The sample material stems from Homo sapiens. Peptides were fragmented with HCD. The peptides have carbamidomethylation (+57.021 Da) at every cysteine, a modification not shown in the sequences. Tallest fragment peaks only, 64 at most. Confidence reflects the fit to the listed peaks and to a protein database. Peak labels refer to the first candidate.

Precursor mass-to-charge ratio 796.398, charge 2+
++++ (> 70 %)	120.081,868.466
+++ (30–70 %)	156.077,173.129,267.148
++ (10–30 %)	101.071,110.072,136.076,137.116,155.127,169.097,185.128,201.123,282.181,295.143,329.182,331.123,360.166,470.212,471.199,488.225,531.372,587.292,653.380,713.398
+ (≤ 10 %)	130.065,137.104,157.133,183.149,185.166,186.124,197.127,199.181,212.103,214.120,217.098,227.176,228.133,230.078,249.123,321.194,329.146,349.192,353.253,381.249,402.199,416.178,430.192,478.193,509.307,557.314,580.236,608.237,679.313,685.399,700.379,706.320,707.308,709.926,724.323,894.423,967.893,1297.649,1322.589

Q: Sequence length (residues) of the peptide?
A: Peptide length = 14 residues.

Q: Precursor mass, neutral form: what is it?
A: 1590.781 Da, calculated as (m/z − 1.00728) × 2.

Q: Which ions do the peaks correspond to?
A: 156.077: y1 +H | 360.166: y3 +GF | 488.225: y4 +Q | 587.292: y5 +V | 700.379: y6 +L | 868.466: y8 +PA | 1297.649: y12 | 295.143: b2 +FF | 724.323: b6 | 470.212: y4-H2O | 471.199: y4-NH3 | 608.237: b5-NH3 | 706.320: b6-H2O | 707.308: b6-NH3 | 267.148: a2 | 157.133: AL-CO internal | 169.097: PA internal | 185.128: AL internal | 186.124: NV-CO internal | 197.127: VP internal | 214.120: NV internal | 228.133: VQ internal | 230.078: DN internal | 249.123: FT internal | 282.181: PAL internal | 329.146: DNV internal | 331.123: TDN internal | 381.249: VPAL internal | 430.192: TDNV internal | 478.193: FTDN internal | 509.307: PALVQ internal | 101.071: Imm-Q | 110.072: Imm-H | 120.081: Imm-F

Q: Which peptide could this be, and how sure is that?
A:
1. FFTDNVPALVQGFH [near certain, 99%]